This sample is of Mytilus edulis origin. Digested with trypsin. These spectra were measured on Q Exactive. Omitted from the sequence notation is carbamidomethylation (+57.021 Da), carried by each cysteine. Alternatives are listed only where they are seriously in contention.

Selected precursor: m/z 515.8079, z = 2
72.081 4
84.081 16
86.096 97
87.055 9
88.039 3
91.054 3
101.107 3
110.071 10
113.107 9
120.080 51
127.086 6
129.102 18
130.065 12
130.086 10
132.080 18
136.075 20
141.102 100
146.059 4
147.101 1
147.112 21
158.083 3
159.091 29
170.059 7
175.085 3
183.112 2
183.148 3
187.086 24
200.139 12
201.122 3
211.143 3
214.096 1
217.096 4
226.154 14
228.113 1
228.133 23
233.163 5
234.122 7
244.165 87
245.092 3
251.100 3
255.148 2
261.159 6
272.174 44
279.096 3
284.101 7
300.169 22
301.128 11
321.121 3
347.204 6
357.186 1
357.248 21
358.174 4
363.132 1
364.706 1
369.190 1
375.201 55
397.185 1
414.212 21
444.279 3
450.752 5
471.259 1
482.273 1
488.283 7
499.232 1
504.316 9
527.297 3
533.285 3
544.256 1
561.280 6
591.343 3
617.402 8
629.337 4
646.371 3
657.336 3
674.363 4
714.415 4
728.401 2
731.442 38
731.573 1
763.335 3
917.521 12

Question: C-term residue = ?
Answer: Lysine, i.e. K.

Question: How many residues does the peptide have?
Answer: Number of residues: 8.

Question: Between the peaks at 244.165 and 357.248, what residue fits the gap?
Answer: The peaks are 113.083 apart, matching leucine or isoleucine (L/I) with residue mass 113.084.

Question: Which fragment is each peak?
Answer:
m/z 86.10: imm(L/I)
m/z 244.17: y2
m/z 120.08: imm(F)
m/z 357.25: y3
m/z 414.21: b3
m/z 147.11: y1
m/z 136.08: imm(Y)
m/z 129.10: y1-H2O
m/z 84.08: imm(K-NH3)
m/z 226.15: y2-H2O
m/z 110.07: imm(H)
m/z 130.09: y1-NH3
m/z 504.32: y4
m/z 617.40: y5
m/z 674.36: b5
m/z 646.37: a5
m/z 527.30: b4
m/z 101.11: imm(K)
m/z 255.15: b4-H2O++

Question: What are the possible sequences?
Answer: YLHIFIPK
ID confidence: good

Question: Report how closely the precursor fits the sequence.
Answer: The m/z calculates to 515.8078, so the error is +0.1 ppm.